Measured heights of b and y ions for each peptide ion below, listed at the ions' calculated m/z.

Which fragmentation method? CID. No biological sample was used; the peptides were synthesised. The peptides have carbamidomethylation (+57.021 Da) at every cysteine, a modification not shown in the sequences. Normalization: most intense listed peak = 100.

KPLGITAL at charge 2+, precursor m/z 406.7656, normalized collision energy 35
132.102[23.0][y1+] 203.139[19.0][y2+] 226.155[8.0][b2+] 304.187[27.0][y3+] 305.700[1.0][b6++] 339.239[12.0][b3+] 341.218[21.0][b7++] 396.261[3.0][b4+]
417.271[1.0][y4+] 474.292[6.0][y5+] 509.345[50.0][b5+] 587.376[7.0][y6+] 610.392[34.0][b6+] 681.429[100.0][b7+] 684.429[1.0][y7+]

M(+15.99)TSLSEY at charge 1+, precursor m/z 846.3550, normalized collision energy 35
249.090[15.0][b2+] 311.124[5.0][y2+] 336.122[11.7][b3+] 398.156[8.3][y3+] 449.206[41.7][b4+] 511.240[20.0][y4+] 536.238[48.3][b5+] 598.272[35.0][y5+]
665.281[100.0][b6+] 699.320[1.7][y6+]

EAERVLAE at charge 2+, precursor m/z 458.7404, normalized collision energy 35
148.060[50.0][y1+] 201.087[11.5][b2+] 219.098[100.0][y2+] 332.182[12.8][y3+] 385.214[9.0][b7++] 394.219[1.3][y7++] 431.250[5.1][y4+] 585.299[3.8][b5+]
587.351[6.4][y5+] 698.383[30.8][b6+] 716.394[5.1][y6+] 769.420[25.6][b7+] 787.431[1.3][y7+]

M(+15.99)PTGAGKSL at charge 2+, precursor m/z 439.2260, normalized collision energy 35
132.102[9.5][y1+] 219.134[57.1][y2+] 245.095[100.0][b2+] 317.182[9.5][y7++] 330.163[4.8][b7++] 346.143[19.0][b3+] 347.229[14.3][y3+] 365.708[14.3][y8++]
373.679[33.3][b8++] 403.165[9.5][b4+] 404.250[42.8][y4+] 474.202[14.3][b5+] 475.287[19.0][y5+] 531.223[9.5][b6+] 532.309[61.9][y6+] 633.357[85.7][y7+]
659.318[61.9][b7+] 730.409[23.8][y8+] 746.350[9.5][b8+]

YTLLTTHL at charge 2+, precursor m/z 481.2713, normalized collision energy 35
265.118[39.4][b2+] 269.161[2.8][y2+] 349.216[4.2][y6++] 370.208[9.9][y3+] 378.202[8.5][b3+] 399.740[2.8][y7++] 415.724[12.7][b7++] 471.256[49.3][y4+]
491.286[7.0][b4+] 584.340[39.4][y5+] 592.334[2.8][b5+] 697.424[100.0][y6+] 798.472[8.5][y7+] 830.441[5.6][b7+]

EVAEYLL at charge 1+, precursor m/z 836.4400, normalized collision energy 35
408.249[3.0][y3+] 429.198[6.0][b4+] 537.292[3.0][y4+] 592.261[28.0][b5+] 608.329[5.0][y5+] 705.345[100.0][b6+]

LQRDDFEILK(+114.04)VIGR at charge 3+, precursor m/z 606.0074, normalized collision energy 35
175.119[4.0][y1+] 199.629[2.0][b3++] 232.140[39.0][y2+] 242.150[2.0][b2+] 314.656[2.0][b5++] 343.719[15.0][y5++] 345.224[43.0][y3+] 388.190[1.0][b6++]
398.251[3.0][b3+] 400.261[29.0][y6++] 444.293[91.0][y4+] 452.712[13.0][b7++] 456.803[22.0][y7++] 509.254[36.0][b8++] 513.278[6.0][b4+] 521.324[2.0][y8++]
565.796[13.0][b9++] 594.859[15.0][y9++] 628.305[18.0][b5+] 652.372[2.0][y10++] 686.431[100.0][y5+] 709.886[1.0][y11++] 736.399[34.0][b11++] 775.373[9.0][b6+]
787.936[3.0][y12++] 792.941[31.0][b12++] 799.515[36.0][y6+] 821.452[19.0][b13++] 851.965[4.0][y13++] 904.416[46.0][b7+] 912.599[8.0][y7+] 1017.500[50.0][b8+]
1130.584[35.0][b9+]

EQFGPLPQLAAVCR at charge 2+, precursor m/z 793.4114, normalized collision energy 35
258.108[1.0][b2+] 335.150[7.0][y2+] 405.177[2.0][b3+] 434.218[9.0][y3+] 457.747[4.0][y8++] 505.255[14.0][y4+] 562.816[5.0][y10++] 576.292[10.0][y5+]
591.327[11.0][y11++] 664.861[28.0][y12++] 672.335[10.0][b6+] 689.376[7.0][y6+] 728.890[1.0][y13++] 817.435[1.0][y7+] 897.446[2.0][b8+] 914.488[100.0][y8+]
1010.531[2.0][b9+] 1027.572[1.0][y9+] 1081.568[4.0][b10+] 1124.625[15.0][y10+] 1152.605[3.0][b11+] 1181.646[14.0][y11+] 1251.673[4.0][b12+] 1328.714[5.0][y12+]
1411.704[1.0][b13+]

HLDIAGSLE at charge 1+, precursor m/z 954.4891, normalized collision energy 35
348.177[10.0][y3+] 366.177[8.0][b3+] 405.198[1.0][y4+] 476.235[5.0][y5+] 479.261[20.0][b4+] 550.298[32.0][b5+] 589.319[8.0][y6+] 607.320[17.0][b6+]
694.352[44.0][b7+] 704.346[6.0][y7+] 807.436[100.0][b8+] 817.430[3.0][y8+]